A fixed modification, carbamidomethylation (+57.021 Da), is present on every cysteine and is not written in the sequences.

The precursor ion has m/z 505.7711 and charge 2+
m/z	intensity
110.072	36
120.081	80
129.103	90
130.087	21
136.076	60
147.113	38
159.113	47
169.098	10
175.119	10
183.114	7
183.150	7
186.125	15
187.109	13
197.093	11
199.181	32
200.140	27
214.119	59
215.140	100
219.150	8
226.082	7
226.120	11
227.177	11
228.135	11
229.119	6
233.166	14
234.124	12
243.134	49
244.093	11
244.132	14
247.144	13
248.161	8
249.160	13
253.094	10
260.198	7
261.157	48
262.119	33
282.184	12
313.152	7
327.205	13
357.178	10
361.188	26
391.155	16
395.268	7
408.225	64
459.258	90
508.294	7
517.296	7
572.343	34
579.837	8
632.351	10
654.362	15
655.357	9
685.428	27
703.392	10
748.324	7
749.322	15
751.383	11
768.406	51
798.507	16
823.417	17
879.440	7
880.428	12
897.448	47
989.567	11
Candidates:
1. IENFVFNK, high
Chemical formula: C48H71N11O13 | Matched intensity: 45% | Backbone bonds with an ion: 6 of 7 | Order taken from the database: F4-V5
Assignments: [(120.081, "imm. F"), (129.103, "y1-H2O"), (130.087, "y1-NH3"), (147.113, "y1"), (215.140, "a2"), (243.134, "b2"), (244.132, "y2-NH3"), (261.157, "y2"), (357.178, "b3"), (361.188, "int(NFV)"), (408.225, "y3"), (654.362, "y5"), (751.383, "y6-NH3"), (768.406, "y6"), (879.440, "y7-H2O"), (880.428, "y7-NH3"), (897.448, "y7")]
Further peaks fit a co-eluting peptide: VNIIIPNTK/2 at m/z 506.32, with b2 214.119, y2 248.161, b3 327.205, y4 459.258, y5 572.343, y6 685.428, y7 798.507

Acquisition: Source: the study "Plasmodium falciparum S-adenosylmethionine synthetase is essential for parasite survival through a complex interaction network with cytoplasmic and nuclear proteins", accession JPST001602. Experimental condition: organism: Plasmodium falciparum; strain: NF54; extract: streptavidin pull-down of biotinylated proteins; method: nanoLC-MS/MS Orbitrap Exploris 480 DDA positive mode. Proteolysis was carried out with trypsin. The data were collected using HCD fragmentation.